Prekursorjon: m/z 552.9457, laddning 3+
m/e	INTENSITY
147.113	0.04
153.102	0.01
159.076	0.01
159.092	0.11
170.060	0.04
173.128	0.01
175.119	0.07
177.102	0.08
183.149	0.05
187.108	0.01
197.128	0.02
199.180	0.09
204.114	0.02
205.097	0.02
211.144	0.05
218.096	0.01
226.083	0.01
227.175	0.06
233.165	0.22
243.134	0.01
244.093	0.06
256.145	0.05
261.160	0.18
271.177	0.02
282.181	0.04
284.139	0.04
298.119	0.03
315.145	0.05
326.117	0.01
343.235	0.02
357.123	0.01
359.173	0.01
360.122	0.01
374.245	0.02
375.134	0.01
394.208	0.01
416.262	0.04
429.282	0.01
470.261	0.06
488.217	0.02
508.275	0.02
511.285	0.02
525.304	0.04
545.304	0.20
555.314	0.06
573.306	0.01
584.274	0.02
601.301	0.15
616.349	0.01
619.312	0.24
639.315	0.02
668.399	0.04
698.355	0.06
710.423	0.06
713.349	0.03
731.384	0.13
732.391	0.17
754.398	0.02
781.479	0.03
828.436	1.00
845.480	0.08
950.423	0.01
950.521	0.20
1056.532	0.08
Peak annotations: y1+ +R = 175.119, y3+ +QI = 416.262, y4+ +E = 545.304, y5+ +W = 731.384, y6+ +P = 828.436, y8+ +PM = 1056.532, b2+ +LL = 227.175, b4+ +EN = 470.261, b5+ +M = 601.301, b6+ +P = 698.355, y2-NH3+ = 271.177, b5-NH3+ = 584.274, a2+ = 199.180, a5+ = 573.306, int(EN-H2O) = 226.083, int(LE) = 243.134, int(EN) = 244.093, int(PW-CO) = 256.145, int(PW) = 284.139, int(ENM-H2O) = 357.123, int(ENM) = 375.134, int(LENM) = 488.217, immonium W = 159.092
Assignment: LLENMPMPWEQIR, secure
Modified residues: none
Explained intensity: 53%
Bond coverage: 9 of 12
Source protein: Pre-mRNA-processing-splicing factor 8 (Prpf8, Q99PV0)
Location: 102-114
Taxon: Mus musculus

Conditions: The sample under study is from Mus musculus. Sample details: material: RNA pull-down eluate from differentiated neuronal cell lysate; extract: desthiobiotinylated RNA affinity purification. Enzyme: trypsin. The mass spectrometer used for acquisition was Q Exactive HF. Where isotope peaks gave a fragment's charge, it was converted to its singly charged m/z.